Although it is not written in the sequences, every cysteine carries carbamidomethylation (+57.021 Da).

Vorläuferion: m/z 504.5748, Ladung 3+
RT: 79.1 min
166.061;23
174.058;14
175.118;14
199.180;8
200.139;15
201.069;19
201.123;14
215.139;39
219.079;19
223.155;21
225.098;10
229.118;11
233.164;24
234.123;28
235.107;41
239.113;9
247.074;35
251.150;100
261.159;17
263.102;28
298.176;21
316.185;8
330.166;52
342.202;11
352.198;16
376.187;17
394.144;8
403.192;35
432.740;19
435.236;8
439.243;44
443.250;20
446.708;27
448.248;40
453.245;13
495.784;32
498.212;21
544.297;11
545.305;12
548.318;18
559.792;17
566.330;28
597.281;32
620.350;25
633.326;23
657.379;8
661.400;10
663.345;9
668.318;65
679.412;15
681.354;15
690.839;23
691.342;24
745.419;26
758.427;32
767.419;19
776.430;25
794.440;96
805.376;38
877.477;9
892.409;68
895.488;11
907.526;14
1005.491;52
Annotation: {"175.118": "y1", "498.212": "y3", "597.281": "y4", "668.318": "y5", "805.376": "y6", "403.192": "y6^2", "892.409": "y7", "446.708": "y7^2", "1005.491": "y8", "559.792": "y9^2", "633.326": "y10^2", "690.839": "y11^2", "247.074": "b2", "394.144": "b3", "219.079": "a2", "376.187": "DFI internal", "691.342": "y11^2 13C"}
Candidate: MDFILSHAVYCR (99%)
PTMs: only the fixed ones; Theoretical neutral mass: 1510.7061 Da; Precursor mass error: -2.3 ppm; Bond coverage: 10 of 11; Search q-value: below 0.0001; Protein's organism: Homo sapiens; Measured neutral mass: 1510.703 Da

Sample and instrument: The sample originates from Homo sapiens. The sample: material: retinal pigment epithelium, organelle-enriched fraction; clinical group: early AMD (Minnesota Grading System stage 2). Proteolytic enzyme: trypsin. Recorded on Orbitrap Fusion Lumos.